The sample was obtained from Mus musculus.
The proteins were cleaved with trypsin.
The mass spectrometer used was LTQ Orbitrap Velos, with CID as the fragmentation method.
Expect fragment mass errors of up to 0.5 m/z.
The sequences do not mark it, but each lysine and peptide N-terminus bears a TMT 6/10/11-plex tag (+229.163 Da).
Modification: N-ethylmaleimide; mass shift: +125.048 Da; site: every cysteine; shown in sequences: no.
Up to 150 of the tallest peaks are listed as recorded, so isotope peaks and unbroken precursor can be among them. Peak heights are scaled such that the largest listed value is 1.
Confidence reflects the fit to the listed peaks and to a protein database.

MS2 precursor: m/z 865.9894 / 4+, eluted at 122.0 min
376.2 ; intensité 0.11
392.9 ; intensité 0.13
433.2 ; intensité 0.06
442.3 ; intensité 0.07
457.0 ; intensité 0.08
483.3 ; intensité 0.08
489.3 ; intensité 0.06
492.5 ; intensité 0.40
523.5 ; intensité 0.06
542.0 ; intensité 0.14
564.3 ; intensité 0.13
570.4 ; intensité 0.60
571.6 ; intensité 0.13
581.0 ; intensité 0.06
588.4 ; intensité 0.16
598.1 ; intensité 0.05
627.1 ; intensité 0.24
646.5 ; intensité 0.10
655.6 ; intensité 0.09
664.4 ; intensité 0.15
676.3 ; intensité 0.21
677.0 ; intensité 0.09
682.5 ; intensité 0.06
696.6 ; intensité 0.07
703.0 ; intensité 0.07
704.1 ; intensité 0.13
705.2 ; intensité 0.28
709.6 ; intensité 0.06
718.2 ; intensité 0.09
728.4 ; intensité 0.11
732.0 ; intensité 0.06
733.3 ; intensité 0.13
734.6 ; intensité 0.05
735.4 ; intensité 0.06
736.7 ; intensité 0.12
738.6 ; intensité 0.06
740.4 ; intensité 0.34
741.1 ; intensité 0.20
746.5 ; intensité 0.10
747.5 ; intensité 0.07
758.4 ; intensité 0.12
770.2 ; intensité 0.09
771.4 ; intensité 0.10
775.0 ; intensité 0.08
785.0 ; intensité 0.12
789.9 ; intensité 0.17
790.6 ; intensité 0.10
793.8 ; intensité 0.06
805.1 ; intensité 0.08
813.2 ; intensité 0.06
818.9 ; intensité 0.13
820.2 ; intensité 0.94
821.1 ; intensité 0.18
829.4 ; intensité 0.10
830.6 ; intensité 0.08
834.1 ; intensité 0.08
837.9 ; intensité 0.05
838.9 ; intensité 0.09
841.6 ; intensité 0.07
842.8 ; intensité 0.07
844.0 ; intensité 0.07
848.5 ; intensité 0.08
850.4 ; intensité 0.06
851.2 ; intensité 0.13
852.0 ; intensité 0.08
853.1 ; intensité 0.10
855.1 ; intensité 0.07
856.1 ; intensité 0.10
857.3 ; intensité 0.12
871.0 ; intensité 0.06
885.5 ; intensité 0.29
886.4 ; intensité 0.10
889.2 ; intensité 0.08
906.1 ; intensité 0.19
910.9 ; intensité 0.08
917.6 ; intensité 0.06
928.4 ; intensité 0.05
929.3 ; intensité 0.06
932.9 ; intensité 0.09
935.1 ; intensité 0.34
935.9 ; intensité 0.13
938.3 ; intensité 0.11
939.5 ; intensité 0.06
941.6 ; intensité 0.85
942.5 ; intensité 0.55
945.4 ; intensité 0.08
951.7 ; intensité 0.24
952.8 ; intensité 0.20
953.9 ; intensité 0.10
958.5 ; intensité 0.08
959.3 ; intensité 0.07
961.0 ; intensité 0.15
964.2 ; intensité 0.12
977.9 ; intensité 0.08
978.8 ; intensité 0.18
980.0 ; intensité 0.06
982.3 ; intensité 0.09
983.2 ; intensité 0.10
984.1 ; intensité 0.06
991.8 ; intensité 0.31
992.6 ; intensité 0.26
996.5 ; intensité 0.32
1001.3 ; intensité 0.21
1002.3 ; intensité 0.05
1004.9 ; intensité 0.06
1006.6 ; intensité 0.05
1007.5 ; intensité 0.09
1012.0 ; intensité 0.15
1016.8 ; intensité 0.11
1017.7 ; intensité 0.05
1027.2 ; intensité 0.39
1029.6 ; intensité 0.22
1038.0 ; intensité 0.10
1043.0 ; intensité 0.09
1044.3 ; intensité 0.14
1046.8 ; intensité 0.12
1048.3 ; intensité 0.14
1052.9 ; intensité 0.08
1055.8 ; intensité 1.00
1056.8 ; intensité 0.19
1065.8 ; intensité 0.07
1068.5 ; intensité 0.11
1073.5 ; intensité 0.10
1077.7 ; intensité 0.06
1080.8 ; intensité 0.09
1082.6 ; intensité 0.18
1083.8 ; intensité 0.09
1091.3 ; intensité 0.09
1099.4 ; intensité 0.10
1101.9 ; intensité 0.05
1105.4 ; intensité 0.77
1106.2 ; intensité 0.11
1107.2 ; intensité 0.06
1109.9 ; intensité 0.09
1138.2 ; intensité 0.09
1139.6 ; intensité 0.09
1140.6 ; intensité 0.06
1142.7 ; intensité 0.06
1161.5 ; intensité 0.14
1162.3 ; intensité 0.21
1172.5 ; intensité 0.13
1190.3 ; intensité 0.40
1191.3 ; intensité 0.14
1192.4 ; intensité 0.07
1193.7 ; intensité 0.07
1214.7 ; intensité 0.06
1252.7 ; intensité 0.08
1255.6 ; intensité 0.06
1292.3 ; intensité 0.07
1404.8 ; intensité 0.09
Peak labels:
376.2: y1 +K
588.4: y3 +LV
746.5: y5 +SA
1404.8: y10
820.2: y12 2+ +PH
991.8: y15 2+ +VIM
1027.2: y16 2+ +A
1055.8: y17 2+ +G
1105.4: y18 2+ +V
1190.3: y20 2+ +GI
492.5: b7 2+
1082.6: b8 +V
1139.6: b9 +G
1252.7: b10 +I
789.9: b14 2+
935.1: b24 3+
570.4: y3-H2O or b9 2+
996.5: y7 or b26 3+
1140.6: b9 isotope
Rank 1: TPQVEQAVGIVGAVIMPHNMYLHSALVK (0.99)
Modified residues: only the fixed ones; Mass error: +4.2 ppm; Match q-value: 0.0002; Protein match: Natural resistance-associated macrophage protein 2 (Slc11a2, P49282); Location: 250-277; Taxon: Mus musculus; Neutral mass: 3459.928 Da